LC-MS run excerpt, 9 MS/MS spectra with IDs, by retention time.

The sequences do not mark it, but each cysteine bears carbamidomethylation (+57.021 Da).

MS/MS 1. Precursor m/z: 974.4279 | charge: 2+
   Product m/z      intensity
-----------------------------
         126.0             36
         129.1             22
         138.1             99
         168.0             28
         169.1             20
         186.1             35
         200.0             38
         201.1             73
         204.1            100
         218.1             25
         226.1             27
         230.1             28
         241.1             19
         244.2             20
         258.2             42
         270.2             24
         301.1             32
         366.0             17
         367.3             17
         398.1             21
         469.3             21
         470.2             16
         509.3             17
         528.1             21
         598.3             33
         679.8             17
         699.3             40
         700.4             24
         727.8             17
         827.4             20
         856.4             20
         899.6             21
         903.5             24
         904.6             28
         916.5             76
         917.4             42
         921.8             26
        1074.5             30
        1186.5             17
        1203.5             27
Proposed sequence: AEGAGTEEEGTPKENETQA
Assignment confidence: probable, 90%
Fragment annotation:
218.1 y2
916.5 y8
509.3 y9++
1074.5 y10
1203.5 y11
201.1 b2
258.2 b3
200.0 y2-H2O
1186.5 y11-NH3
241.1 b3-NH3
469.3 b6-H2O
598.3 b7-H2O
856.4 b9-H2O
230.1 a3
301.1 a4 or y3-H2O
917.4 y8 M+1

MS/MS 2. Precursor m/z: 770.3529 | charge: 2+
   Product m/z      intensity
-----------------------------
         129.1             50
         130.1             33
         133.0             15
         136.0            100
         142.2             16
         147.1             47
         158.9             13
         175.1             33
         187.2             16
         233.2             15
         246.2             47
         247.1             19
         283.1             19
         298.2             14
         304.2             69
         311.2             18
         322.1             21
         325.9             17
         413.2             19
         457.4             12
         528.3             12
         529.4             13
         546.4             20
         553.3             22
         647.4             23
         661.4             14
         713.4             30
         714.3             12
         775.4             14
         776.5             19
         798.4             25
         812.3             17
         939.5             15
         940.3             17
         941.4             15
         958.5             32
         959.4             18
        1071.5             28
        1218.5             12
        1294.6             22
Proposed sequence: GTYFICHDQGN[+0.9840]VK
Assignment confidence: secure, 98%
Fragment annotation:
147.1 y1
246.2 y2
546.4 y5
661.4 y6
798.4 y7
958.5 y8
1071.5 y9
1218.5 y10
322.1 b3
1294.6 b11
129.1 y1-H2O
528.3 y5-H2O
940.3 y8-H2O
304.2 b3-H2O
136.0 imm. Y
959.4 y8 M+1

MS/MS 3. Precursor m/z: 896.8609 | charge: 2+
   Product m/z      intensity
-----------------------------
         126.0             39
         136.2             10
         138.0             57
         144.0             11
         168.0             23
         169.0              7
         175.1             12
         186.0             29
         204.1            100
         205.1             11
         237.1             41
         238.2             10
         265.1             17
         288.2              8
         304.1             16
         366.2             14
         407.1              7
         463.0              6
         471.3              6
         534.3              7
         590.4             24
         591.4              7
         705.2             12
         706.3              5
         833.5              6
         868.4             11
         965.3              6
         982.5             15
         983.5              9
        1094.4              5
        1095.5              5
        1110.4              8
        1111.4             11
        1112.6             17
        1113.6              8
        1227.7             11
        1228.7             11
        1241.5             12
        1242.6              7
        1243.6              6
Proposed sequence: TYTDAMQNYN[+0.9840]GNDER
Assignment confidence: probable, 95%
Fragment annotation:
175.1 y1
304.1 y2
590.4 y5
705.2 y6
868.4 y7
982.5 y8
1110.4 y9
1241.5 y10
265.1 b2
366.2 b3
965.3 y8-NH3
463.0 b4-H2O
534.3 b5-H2O
237.1 a2
136.2 imm. Y
591.4 y5 M+1
706.3 y6 M+1
983.5 y8 M+1

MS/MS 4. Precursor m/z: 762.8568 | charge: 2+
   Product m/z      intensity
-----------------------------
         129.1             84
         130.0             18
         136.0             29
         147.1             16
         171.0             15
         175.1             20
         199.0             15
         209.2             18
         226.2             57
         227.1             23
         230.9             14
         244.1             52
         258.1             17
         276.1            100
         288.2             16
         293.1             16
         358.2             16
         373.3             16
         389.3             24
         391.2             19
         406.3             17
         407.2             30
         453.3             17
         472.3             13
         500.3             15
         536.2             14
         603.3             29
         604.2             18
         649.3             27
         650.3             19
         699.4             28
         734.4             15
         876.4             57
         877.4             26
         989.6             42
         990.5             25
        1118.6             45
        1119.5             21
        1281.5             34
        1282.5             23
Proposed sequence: DKYELLCPDN[+0.9840]TR
Assignment confidence: secure, 99%
Fragment annotation:
175.1 y1
276.1 y2
391.2 y3
603.3 y5
876.4 y7
989.6 y8
1118.6 y9
1281.5 y10
244.1 b2
407.2 b3
536.2 b4
649.3 b5
258.1 y2-H2O
226.2 b2-H2O
389.3 b3-H2O
734.4 a6
136.0 imm. Y
877.4 y7 M+1
990.5 y8 M+1
1119.5 y9 M+1
1282.5 y10 M+1

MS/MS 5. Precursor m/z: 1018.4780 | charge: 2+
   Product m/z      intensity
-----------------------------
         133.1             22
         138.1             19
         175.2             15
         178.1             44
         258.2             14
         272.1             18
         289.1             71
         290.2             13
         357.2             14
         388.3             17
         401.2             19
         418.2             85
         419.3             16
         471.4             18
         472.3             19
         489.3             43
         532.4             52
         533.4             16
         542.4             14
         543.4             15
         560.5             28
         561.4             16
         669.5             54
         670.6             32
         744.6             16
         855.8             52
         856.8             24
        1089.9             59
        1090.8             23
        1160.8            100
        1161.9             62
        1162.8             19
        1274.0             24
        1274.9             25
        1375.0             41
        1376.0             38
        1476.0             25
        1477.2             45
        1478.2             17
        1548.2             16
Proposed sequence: CQEAATTIAAYWHGTQAR with an M+1 precursor
Assignment confidence: secure, 99%
Fragment annotation:
175.2 y1
532.4 y5
669.5 y6
855.8 y7
1089.9 y9
1160.8 y10
1274.0 y11
1375.0 y12
1476.0 y13
289.1 b2
418.2 b3
489.3 b4
560.5 b5
272.1 b2-NH3
401.2 b3-NH3
471.4 b4-H2O
472.3 b4-NH3
542.4 b5-H2O
543.4 b5-NH3
744.6 b7-H2O
133.1 a1
419.3 b3 M+1
533.4 y5 M+1
856.8 y7 M+1
1090.8 y9 M+1
1161.9 y10 M+1
1376.0 y12 M+1

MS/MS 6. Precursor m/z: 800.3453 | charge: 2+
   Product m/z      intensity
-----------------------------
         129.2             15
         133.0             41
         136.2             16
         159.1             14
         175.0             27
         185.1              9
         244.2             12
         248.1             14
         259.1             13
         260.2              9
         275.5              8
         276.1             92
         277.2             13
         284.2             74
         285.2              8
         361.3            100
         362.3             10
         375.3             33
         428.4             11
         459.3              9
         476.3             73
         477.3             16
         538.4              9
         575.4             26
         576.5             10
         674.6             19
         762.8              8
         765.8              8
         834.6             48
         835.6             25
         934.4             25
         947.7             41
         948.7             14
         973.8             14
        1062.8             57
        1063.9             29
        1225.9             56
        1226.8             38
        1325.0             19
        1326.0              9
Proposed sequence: DCVYDLCVVN[+0.9840]GER
Assignment confidence: secure, 98%
Fragment annotation:
175.0 y1
361.3 y3
476.3 y4
575.4 y5
674.6 y6
834.6 y7
947.7 y8
1062.8 y9
1225.9 y10
1325.0 y11
276.1 b2
375.3 b3
538.4 b4
459.3 y4-NH3
248.1 a2
136.2 imm. Y
362.3 y3 M+1
477.3 y4 M+1
576.5 y5 M+1
835.6 y7 M+1
948.7 y8 M+1
1063.9 y9 M+1
1226.8 y10 M+1
1326.0 y11 M+1

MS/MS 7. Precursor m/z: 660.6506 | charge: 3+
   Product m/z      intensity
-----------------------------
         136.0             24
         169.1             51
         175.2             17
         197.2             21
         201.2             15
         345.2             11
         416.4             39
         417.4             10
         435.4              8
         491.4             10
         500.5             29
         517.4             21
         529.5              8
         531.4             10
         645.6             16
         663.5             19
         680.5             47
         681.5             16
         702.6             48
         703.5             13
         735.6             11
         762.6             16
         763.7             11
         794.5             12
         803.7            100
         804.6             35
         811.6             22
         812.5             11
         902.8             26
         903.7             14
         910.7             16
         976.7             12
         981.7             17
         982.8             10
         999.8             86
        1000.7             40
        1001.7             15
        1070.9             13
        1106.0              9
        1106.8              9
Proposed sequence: PSSMNYMVAPVTGNDAGIR
Assignment confidence: secure, 99%
Fragment annotation:
416.4 y4
531.4 y5
645.6 y6
702.6 y7
803.7 y8
902.8 y9
999.8 y10
1070.9 y11
517.4 b5
680.5 b6
811.6 b7
910.7 b8
663.5 b6-NH3
794.5 b7-NH3
491.4 b9++ or y10-H2O++
500.5 y10++ or b5-NH3
981.7 b9 or y10-H2O
417.4 y4 M+1
681.5 b6 M+1
703.5 y7 M+1
804.6 y8 M+1
812.5 b7 M+1
1000.7 y10 M+1

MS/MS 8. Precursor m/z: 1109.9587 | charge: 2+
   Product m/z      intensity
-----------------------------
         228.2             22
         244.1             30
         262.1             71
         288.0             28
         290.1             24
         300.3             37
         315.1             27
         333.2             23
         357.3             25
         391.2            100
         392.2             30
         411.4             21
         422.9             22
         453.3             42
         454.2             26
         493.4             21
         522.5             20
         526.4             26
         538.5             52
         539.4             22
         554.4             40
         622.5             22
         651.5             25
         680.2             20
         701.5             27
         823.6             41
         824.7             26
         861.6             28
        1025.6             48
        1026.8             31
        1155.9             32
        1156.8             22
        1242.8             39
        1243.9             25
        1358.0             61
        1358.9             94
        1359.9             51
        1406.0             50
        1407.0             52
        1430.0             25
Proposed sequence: TCEYFIYSGCDGN[+0.9840]LNNYK
Assignment confidence: probable, 85%
Alternatives: TCEYFIYSGCDGNLNN[+0.9840]YK, outside chance, 5%; TCEYFIYSGCDGNLN[+0.9840]NYK, outside chance, 5%
Fragment annotation under the best match:
538.5 y4
651.5 y5
823.6 y7
1155.9 y10
1242.8 y11
1406.0 y12
262.1 b2
391.2 b3
554.4 b4
701.5 b5
244.1 b2-H2O
526.4 a4
392.2 b3 M+1
539.4 y4 M+1
824.7 y7 M+1
1156.8 y10 M+1
1243.9 y11 M+1
1407.0 y12 M+1

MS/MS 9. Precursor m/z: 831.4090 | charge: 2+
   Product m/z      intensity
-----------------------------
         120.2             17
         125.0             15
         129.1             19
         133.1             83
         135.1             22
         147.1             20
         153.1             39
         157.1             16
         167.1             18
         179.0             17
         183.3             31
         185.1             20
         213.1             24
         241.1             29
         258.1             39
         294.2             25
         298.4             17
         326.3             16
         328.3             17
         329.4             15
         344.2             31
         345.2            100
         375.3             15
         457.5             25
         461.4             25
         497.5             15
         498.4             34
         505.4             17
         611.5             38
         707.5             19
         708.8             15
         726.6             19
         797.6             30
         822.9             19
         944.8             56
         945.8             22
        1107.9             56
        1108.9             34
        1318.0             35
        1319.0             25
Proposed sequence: CPSPLYFAN[+0.9840]IGFFK
Assignment confidence: secure, 99%
Fragment annotation:
147.1 y1
294.2 y2
498.4 y4
611.5 y5
726.6 y6
797.6 y7
944.8 y8
1107.9 y9
1318.0 y11
258.1 b2
345.2 b3
133.1 a1
822.9 prec-H2O++
120.2 imm. F
945.8 y8 M+1
1108.9 y9 M+1
1319.0 y11 M+1

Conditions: The sample material stems from Sus scrofa domesticus. Experimental condition: strain: Yorkshire; material: seminal plasma extracellular vesicles; extract: ultracentrifugation-isolated vesicles, urea lysis, FASP trypsin digest. Enzymatic digestion was performed using trypsin. The peptide ions were fragmented by HCD; the mass spectrometer was Orbitrap Fusion. MS2 resolution: low (0.5 m/z tolerance).